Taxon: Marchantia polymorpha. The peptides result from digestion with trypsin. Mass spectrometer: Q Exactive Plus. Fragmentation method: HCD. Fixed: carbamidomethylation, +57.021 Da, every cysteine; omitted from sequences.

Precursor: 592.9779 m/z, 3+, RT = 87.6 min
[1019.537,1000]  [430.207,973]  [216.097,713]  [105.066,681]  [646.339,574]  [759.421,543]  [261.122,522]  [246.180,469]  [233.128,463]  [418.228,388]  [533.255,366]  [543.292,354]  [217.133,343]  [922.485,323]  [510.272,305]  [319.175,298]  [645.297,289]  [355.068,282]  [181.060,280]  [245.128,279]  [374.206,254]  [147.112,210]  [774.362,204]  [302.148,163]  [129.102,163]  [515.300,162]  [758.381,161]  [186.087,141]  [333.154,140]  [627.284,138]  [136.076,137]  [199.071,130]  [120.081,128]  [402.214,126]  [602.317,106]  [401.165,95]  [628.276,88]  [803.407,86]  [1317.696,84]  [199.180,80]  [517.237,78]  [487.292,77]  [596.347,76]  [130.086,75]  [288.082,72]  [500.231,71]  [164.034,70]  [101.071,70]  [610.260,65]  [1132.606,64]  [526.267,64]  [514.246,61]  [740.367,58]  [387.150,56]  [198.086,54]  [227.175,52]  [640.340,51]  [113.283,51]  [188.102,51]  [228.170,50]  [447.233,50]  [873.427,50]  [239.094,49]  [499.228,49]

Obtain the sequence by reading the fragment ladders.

Since the precursor at m/z 592.9779 has charge 3+, its neutral mass is 1775.912 Da.

y series read C-terminus first; origin at water plus a proton (19.018):
y1 147.112: +128.094 = K
y2 246.180: +99.068 = V
y4 418.228: +172.048 = a gap that may be D + G (this step gives no order)
y5 533.255: +115.027 = D
y6 646.339: +113.084 = L/I
y7 759.421: +113.082 = L/I
y8 922.485: +163.064 = Y
y9 1019.537: +97.052 = P
y(n) 1317.696: +298.159 = an unassigned stretch
From the final y ion to the full peptide (MH+): 459.22 = an unassigned stretch

Here is the b series, read from the N-terminus and starting from a proton (1.007):
b2 216.097: +215.090 = a gap that may be N + T, or Q + S (this step gives no order)
b(n) 517.237: +301.140 = an unassigned stretch
b(n) 645.297: +128.060 = Q
b(n) 758.381: +113.084 = L/I

Given the precursor mass, the b ion at 216.097 and the y ion at 1317.696 break bonds that are 244.13 apart: a gap that may be F + P, or L/I + M (this step gives no order)
Given the precursor mass, the b ion at 517.237 and the y ion at 1317.696 break bonds that are 57.01 apart: G

These steps get as far as <gap 215.090><gap 244.13>GQLPYLLD<gap 172.048>VK, leaving the gaps open. Read L as L or I.

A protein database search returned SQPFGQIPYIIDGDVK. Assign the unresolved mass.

215.090 Da is SQ, whose residues add up to 215.091.
244.13 Da is PF, whose residues add up to 244.121.
172.048 Da is GD, whose residues add up to 172.048.
The whole peptide comes to 1775.909 Da, against 1775.912 measured.

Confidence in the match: very strong
Interpreted peaks: y1 (147.112) | y2 (246.180) | y4 (418.228) | y5 (533.255) | y6 (646.339) | y7 (759.421) | y8 (922.485) | y9 (1019.537) | y9++ (510.272) | y12 (1317.696) | b2 (216.097) | b5 (517.237) | b6 (645.297) | b7 (758.381) | y1-H2O (129.102) | y1-NH3 (130.086) | y2-H2O (228.170) | b2-H2O (198.086) | b2-NH3 (199.071) | b5-H2O (499.228) | b6-H2O (627.284) | b6-NH3 (628.276) | b7-H2O (740.367) | a2 (188.102) | int(GQ) (186.087) | int(II-CO) (199.180) | int(PF-CO) (217.133) | int(II) (227.175) | int(PY-CO) (233.128) | int(PF) (245.128) | int(PY) (261.122) | int(DGD) (288.082) | int(PFG) (302.148) | int(FGQ) (333.154) | int(IPY) (374.206) | int(DGDV) (387.150) | int(IDGD) (401.165) | int(QPFG) (430.207) | int(IPYI) (487.292) | int(PFGQI) (543.292) | int(PYIID) (602.317) | int(PFGQIP) (640.340) | imm(Q) (101.071) | imm(F) (120.081) | imm(Y) (136.076)